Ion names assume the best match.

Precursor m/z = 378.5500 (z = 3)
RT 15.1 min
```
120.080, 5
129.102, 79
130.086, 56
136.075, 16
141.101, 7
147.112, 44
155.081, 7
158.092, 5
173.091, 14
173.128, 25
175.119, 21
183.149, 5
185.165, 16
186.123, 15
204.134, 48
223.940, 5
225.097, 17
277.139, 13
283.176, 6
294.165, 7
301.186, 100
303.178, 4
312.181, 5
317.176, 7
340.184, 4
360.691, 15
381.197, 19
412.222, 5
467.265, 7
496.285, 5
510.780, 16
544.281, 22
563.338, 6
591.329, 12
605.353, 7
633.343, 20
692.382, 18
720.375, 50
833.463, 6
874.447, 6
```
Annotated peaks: 147.112 = y1 | 204.134 = y2 | 301.186 = y3 | 467.265 = y8++ | 510.780 = y9++ | 591.329 = b5 | 833.463 = b7 | 129.102 = y1-H2O | 130.086 = y1-NH3 | 186.123 = y2-H2O | 283.176 = y3-H2O | 412.222 = y4-H2O | 173.128 = a2 | 563.338 = a5 | 155.081 = int. PG | 225.097 = int. SH | 294.165 = int. HR | 340.184 = int. PLE | 381.197 = int. SHR | 496.285 = int. RPLE
What it could be:
1. LSHRPLEPGK - 0.95
Formula: C50H84N16O14 | Precursor mass error: -6.3 ppm | Share of listed intensity explained: 65% | Neutral mass: 1132.628 Da | Residues whose order the peaks leave open: H3-P5, L6-E7

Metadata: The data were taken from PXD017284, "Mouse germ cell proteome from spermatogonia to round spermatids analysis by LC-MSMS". Organism: Mus musculus. Sample conditions: material: male germ cells; fraction: fraction 3. Cleaved with trypsin. Data were collected with HCD fragmentation on Q Exactive HF.